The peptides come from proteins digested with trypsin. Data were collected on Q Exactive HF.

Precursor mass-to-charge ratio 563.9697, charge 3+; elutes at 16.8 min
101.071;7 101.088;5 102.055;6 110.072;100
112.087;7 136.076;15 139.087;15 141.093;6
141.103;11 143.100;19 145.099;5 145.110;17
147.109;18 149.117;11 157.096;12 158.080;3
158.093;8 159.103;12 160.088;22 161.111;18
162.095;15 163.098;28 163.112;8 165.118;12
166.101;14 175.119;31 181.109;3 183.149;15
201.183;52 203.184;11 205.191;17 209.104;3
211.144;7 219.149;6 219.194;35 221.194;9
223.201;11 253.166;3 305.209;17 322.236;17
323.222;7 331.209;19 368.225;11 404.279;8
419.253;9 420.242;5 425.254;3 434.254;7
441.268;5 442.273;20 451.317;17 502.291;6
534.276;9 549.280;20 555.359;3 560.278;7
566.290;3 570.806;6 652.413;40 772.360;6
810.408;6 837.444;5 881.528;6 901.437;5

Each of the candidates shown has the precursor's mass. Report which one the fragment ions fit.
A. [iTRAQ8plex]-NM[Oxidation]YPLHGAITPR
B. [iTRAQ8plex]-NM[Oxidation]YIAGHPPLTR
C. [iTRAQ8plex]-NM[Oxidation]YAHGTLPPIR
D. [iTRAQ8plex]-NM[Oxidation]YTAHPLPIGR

Best fit: D
Match counts for b and y ions: 3 for A, 3 for B, 3 for C and 7 for D.

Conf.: 99%
Explained peaks: 110.072 H immonium | 112.087 R-NH3 immonium | 136.076 Y immonium | 158.093 y1-NH3 | 175.119 y1 | 305.209 cleaved tag | 419.253 b1 | 425.254 y4-NH3 | 442.273 y4 | 502.291 b2-CH4SO | 555.359 y5 | 566.290 b2 | 652.413 y6 | 837.444 b5-CH4SO | 901.437 b5